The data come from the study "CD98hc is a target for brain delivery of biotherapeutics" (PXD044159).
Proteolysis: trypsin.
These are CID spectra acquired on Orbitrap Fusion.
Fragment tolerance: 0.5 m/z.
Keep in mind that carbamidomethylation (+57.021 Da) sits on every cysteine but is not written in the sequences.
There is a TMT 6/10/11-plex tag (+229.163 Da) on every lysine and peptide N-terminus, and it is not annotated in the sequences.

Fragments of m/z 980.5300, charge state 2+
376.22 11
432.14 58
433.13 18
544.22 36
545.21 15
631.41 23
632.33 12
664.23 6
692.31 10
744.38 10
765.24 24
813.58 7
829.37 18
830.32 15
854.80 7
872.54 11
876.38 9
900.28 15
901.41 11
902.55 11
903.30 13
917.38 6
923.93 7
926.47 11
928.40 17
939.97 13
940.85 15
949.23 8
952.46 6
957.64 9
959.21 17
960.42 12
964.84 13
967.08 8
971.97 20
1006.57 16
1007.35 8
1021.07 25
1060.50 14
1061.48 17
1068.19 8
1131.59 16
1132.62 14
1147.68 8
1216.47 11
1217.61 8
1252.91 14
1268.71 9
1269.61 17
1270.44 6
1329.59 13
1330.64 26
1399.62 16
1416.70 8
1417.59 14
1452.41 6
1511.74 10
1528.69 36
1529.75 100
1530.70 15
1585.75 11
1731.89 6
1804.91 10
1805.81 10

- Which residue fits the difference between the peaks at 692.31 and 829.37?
  Delta = 137.06; match: histidine (H) (residue mass 137.06).

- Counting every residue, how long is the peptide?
  It has 15 residues.

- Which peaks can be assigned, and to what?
  376.22	y1+ +K
544.22	y3+ +PA
631.41	y4+ +S
744.38	y5+ +L
872.54	y7+ +GA
1060.50	y9+ +TS
1131.59	y10+ +A
1268.71	y11+ +H
1528.69	y13+ +PY
432.14	b2+ +SD
692.31	b4+ +PY
829.37	b5+ +H
900.28	b6+ +A
1216.47	b10+
1329.59	b11+ +L
1416.70	b12+ +S
1511.74	y13-NH3+
664.23	a4+
433.13	b2+ M+1
545.21	y3+ M+1
632.33	y4+ M+1
901.41	b6+ M+1
1132.62	y10+ M+1
1217.61	b10+ M+1

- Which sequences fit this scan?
    SDPYHATSGALSPAK (confidence 0.99)